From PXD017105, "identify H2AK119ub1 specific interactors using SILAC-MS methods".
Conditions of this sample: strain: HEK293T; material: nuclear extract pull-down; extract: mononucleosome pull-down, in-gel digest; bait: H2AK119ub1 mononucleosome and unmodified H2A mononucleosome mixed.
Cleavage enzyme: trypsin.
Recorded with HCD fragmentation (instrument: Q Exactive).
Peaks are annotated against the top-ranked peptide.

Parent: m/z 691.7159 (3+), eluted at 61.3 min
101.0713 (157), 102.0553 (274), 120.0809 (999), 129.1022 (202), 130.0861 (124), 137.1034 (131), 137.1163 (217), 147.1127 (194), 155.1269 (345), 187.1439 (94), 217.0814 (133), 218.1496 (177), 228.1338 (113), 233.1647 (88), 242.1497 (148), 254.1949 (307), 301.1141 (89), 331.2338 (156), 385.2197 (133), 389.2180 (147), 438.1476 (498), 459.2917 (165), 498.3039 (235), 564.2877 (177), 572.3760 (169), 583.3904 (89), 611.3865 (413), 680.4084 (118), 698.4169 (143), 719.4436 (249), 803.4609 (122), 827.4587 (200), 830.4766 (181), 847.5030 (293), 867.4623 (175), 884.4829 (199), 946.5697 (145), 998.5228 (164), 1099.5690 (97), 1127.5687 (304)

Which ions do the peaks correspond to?
* 101.07 = immonium Q
* 102.06 = immonium E
* 120.08 = b2-NH3^2
* 129.10 = y1-H2O
* 130.09 = y1-NH3
* 147.11 = y1
* 217.08 = internal-SE
* 218.15 = y2
* 228.13 = internal-VQ
* 242.15 = internal-IQ
* 301.11 = internal-EGN
* 331.23 = y3
* 385.22 = b3
* 389.22 = internal-QFI
* 459.29 = y4
* 498.30 = b4
* 564.29 = b10^2
* 572.38 = y5
* 583.39 = a5
* 611.39 = b5
* 680.41 = b6-H2O
* 698.42 = b6
* 719.44 = y6
* 827.46 = b7
* 830.48 = y7-NH3
* 847.50 = y7
* 867.46 = b8-NH3
* 884.48 = b8
* 946.57 = y8
* 998.52 = b9
* 1099.57 = a10
* 1127.57 = b10

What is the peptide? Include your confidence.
{"RVEILSEGNEVQFIQLAK": 0.99}

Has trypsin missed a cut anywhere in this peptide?
1 missed: after R1.

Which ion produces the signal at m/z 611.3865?
m/z 611.3865 = b5; the first 5 residues (RVEIL), charge 1+.

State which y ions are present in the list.
y1, y2, y3, y4, y5, y6, y7 and y8.